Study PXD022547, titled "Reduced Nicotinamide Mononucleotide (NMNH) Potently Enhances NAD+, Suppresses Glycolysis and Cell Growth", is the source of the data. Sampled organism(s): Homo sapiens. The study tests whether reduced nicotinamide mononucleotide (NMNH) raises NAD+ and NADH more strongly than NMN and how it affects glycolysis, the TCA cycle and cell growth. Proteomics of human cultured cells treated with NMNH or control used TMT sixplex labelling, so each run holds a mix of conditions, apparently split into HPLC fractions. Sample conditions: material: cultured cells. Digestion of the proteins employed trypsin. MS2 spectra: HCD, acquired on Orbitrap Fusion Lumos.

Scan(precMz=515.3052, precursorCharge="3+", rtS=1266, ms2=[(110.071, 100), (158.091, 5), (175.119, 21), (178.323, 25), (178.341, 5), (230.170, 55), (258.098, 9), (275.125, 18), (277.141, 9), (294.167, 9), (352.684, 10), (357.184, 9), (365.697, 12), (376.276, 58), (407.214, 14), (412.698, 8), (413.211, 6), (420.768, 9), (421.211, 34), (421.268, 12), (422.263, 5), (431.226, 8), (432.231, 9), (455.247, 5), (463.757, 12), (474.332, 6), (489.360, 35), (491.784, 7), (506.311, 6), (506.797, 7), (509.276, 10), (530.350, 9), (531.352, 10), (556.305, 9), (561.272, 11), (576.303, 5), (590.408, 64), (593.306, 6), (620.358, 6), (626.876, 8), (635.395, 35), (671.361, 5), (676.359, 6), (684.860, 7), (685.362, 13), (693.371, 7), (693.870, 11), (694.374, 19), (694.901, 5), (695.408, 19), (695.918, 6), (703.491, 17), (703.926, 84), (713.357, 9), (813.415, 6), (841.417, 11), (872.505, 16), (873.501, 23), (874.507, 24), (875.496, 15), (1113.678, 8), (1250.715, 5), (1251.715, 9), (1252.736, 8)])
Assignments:
376.276,y1 +K(tmt)
489.360,y2 +L
590.408,y3 +T
703.491,y4 +I
1113.678,y8
635.395,y9(2+) +R
703.926,y10(2+) +H
275.125,b2 +HH
431.226,b3 +R
713.357,b6 +PGQ
357.184,b6(2+)
841.417,b7 +Q
421.211,b7(2+)
626.876,y9-NH3(2+)
695.408,y10-NH3(2+)
413.211,b3-H2O
412.698,b7-NH3(2+)
576.303,b10-NH3(2+)
685.362,a6
294.167,HR internal
110.071,imm(H)
230.170,intact tag
Sequence: HHRPGQQITLK(tmt) 99%
Theoretical neutral mass: 1542.8946 Da
Precursor error: -0.5 ppm
Share of listed intensity explained: 59%
Cleavages seen: 8 of 10
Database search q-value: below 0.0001
Protein: Complement C3 (C3, Q2UVX4)
Residues: 572-582
Neutral mass: 1542.894 Da